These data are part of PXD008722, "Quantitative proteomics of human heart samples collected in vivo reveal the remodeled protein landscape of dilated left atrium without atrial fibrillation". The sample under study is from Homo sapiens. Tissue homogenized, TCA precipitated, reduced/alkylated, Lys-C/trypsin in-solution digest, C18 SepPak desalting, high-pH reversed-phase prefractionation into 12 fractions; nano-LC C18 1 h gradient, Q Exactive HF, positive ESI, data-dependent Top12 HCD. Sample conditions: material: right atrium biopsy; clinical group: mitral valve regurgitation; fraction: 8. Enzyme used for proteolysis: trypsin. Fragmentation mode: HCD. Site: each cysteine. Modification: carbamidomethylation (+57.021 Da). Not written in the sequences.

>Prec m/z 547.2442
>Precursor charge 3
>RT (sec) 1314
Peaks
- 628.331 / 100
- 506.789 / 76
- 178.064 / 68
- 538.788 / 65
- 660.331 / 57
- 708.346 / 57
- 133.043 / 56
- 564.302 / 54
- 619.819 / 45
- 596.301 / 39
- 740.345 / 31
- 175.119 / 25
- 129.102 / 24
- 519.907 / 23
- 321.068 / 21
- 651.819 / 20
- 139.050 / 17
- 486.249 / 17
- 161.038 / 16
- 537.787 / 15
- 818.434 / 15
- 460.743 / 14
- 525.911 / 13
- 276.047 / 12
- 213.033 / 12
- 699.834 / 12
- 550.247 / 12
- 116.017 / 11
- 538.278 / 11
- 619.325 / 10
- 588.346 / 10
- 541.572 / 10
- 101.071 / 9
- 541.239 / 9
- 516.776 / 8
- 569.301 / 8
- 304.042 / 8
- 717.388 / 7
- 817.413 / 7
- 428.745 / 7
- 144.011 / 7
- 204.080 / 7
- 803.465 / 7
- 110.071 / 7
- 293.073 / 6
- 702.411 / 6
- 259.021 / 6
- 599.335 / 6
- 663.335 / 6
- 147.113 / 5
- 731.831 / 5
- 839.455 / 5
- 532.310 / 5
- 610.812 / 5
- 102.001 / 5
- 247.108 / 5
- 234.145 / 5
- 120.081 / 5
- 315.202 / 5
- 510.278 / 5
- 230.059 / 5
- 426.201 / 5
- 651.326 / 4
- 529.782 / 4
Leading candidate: CCQDGVTRLPM[Oxidation]MR (low, 55%); or CCQDGVTRLPMM[Oxidation]R (low, 40%)
Measured neutral mass: 1638.711 Da
What each peak is, assuming the first: y1 175.119; y4 550.247; y5 663.335; y7(2+) 460.743; y8(2+) 510.278; y9(2+) 538.788; y10(2+) 596.301; y11(2+) 660.331; y12(2+) 740.345; b2 321.068; y4-CH4SO 486.249; y5-CH4SO 599.335; y7-CH4SO(2+) 428.745; y9-CH4SO(2+) 506.789; y9-H2O(2+) 529.782; y10-CH4SO(2+) 564.302; y11-CH4SO(2+) 628.331; y11-H2O(2+) 651.326; y11-NH3(2+) 651.819; y12-CH4SO(2+) 708.346; y12-NH3(2+) 731.831; a1 133.043; a2 293.073; parent-CH4SO(3+) 525.911; parent-H2O(3+) 541.239; parent-NH3(3+) 541.572; Q immonium 101.071